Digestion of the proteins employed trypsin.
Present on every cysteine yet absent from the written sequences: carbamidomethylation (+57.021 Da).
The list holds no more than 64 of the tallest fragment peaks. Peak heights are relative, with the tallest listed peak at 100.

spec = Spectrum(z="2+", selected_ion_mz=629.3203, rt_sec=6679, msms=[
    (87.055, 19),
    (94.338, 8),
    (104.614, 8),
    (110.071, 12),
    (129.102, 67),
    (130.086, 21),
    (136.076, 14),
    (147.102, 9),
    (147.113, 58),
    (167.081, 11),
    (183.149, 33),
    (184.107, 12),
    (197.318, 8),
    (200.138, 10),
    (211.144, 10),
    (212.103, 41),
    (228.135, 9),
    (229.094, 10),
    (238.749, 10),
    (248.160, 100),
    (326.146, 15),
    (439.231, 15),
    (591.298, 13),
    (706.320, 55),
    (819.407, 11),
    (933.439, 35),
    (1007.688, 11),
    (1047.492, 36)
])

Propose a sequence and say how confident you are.
  LPNNIDIDDTK (prob. 0.99)

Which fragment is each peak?
imm N = 87.055; y1-H2O = 129.102; y1-NH3 = 130.086; y1 = 147.113; a2 = 183.149; int(PN-CO) = 184.107; int(NI-CO) = 200.138; b2 = 211.144; int(PN) = 212.103; int(NI) = 228.135; int(NN) = 229.094; y2 = 248.160; int(PNN) = 326.146; b4 = 439.231; y5 = 591.298; y6 = 706.320; y7 = 819.407; y8 = 933.439; y9 = 1047.492

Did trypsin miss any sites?
No missed cleavages.

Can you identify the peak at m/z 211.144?
The m/z 211.144 peak is b2, meaning the first 2 residues (LP), charge 1+.

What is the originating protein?
Laminin subunit alpha-2 (DD776_02155, A0A293UN92, Helicobacter pylori), residues 122 to 132 (shared; other genes: 13).